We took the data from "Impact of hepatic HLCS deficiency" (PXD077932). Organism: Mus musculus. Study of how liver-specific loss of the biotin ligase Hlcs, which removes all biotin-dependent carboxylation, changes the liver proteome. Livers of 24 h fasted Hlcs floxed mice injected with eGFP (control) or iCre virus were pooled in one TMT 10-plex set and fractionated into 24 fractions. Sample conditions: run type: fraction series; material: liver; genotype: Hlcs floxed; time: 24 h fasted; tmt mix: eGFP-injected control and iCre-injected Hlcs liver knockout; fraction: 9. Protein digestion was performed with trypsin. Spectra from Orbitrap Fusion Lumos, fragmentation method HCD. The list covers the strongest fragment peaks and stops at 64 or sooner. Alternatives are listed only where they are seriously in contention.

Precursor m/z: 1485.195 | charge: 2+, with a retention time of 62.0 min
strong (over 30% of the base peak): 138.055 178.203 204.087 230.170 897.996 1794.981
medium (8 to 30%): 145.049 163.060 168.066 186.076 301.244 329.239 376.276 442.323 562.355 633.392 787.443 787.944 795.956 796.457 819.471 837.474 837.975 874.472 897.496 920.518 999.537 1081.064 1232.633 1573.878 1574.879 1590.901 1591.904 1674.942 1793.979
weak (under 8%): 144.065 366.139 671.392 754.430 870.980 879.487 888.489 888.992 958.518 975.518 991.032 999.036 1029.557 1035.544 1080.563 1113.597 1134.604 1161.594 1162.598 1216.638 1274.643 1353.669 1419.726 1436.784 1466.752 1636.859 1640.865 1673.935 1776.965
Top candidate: [TMT6plex]-VIN[Glycan:HexNAc2Hex6]DTWAWK[TMT6plex], probability 0.90
Modifications: a TMT 6/10/11-plex tag on the N-terminus, an N-glycan of composition HexNAc2Hex6 on N3 and a TMT 6/10/11-plex tag on K9; Formula: C122[13C]8H203N17[15N]2O58; Calculated monoisotopic mass: 2968.3728 Da; Matched intensity: 58%; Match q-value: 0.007; From protein: Hypoxia up-regulated protein 1 (Hyou1, Q9JKR6); Protein's organism: Mus musculus; Observed mass: 2968.375 Da; Order not fixed by the main ion series: none
Assignments: 376.276 (y1); 562.355 (y2); 633.392 (y3); 819.471 (y4); 920.518 (y5); 1035.544 (y6); 329.239 (b1); 442.323 (b2); 671.392 (b4); 958.518 (b6); 1029.557 (b7); 754.430 (b5-H2O); 301.244 (a1); 138.055 (ox HexNAc fragment); 144.065 (ox HexNAc fragment); 168.066 (ox HexNAc-2H2O); 186.076 (ox HexNAc-H2O); 204.087 (ox HexNAc); 366.139 (ox HexHexNAc); 795.956 (Y0++); 897.496 (Y1++); 999.036 (Y2++); 1590.901 (Y0); 1793.979 (Y1); 230.170 (tag ion); 796.457 (Y0++ isotope); 1794.981 (Y1 isotope)